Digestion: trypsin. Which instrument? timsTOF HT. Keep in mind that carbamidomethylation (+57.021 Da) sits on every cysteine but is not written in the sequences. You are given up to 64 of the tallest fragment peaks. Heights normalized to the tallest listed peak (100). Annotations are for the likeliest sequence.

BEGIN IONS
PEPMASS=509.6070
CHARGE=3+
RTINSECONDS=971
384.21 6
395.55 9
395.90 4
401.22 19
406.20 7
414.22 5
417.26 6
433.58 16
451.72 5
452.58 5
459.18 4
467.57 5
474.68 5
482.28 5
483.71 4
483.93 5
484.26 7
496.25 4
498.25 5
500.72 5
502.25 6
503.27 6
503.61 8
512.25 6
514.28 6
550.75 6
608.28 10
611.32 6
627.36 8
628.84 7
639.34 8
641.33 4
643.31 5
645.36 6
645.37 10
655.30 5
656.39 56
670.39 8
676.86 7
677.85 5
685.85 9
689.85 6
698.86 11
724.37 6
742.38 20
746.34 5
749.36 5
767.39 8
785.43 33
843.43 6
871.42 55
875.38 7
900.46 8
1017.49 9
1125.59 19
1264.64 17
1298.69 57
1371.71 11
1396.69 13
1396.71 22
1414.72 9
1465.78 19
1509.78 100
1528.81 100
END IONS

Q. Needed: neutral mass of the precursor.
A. (m/z − 1.00728) × 3 = 1525.799 Da.

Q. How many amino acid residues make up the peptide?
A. The peptide has 12 residues.

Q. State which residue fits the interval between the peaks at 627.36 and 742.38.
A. Gap: 115.02 | Match: asparagine (N) with deamidation | Residue mass: 115.03

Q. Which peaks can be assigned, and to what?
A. 384.21 y6-18^2, 395.55 y9^3, 401.22 y3, 503.61 precursor-18^3, 514.28 int. DNKR, 627.36 b5, 641.33 y10-17^2, 656.39 y5, 676.86 b11^2, 698.86 y11-17^2, 724.37 b6-18, 742.38 b6, 785.43 y6, 843.43 a7, 871.42 b7, 900.46 y7, 1298.69 y10, 1396.69 y11-17

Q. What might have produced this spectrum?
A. LDNKRN(deam)EVRPER
Match confidence: 98%